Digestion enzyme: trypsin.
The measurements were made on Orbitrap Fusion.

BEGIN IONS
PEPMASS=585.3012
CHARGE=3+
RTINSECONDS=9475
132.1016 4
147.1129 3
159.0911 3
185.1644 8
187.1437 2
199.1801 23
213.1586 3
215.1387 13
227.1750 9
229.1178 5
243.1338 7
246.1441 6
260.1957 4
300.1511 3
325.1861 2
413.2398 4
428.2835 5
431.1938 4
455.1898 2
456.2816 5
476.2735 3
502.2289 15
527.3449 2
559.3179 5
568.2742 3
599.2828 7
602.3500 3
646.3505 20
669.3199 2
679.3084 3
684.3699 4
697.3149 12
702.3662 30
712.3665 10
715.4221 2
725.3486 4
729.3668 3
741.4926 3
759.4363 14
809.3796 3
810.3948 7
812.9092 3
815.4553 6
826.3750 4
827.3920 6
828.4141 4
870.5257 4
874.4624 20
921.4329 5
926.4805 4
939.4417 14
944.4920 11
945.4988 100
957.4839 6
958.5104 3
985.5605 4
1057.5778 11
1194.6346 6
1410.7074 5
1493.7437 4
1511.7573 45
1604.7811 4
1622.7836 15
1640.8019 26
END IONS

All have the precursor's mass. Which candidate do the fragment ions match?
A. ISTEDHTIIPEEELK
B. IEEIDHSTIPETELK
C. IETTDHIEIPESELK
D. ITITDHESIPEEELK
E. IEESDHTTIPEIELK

C, peptide IETTDHIEIPESELK.

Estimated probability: 99%
Annotation: 147.1129 (y1 +K); 260.1957 (y2 +L); 476.2735 (y4 +SE); 702.3662 (y6 +PE); 815.4553 (y7 +I); 944.4920 (y8 +E); 1057.5778 (y9 +I); 1194.6346 (y10 +H); 1410.7074 (y12 +TD); 1511.7573 (y13 +T); 1640.8019 (y14 +E); 243.1338 (b2 +IE); 697.3149 (b6); 810.3948 (b7 +I); 939.4417 (b8 +E); 926.4805 (y8-H2O); 1493.7437 (y13-H2O); 1622.7836 (y14-H2O); 679.3084 (b6-H2O); 921.4329 (b8-H2O); 215.1387 (a2); 669.3199 (a6); 455.1898 (internal-TTDH)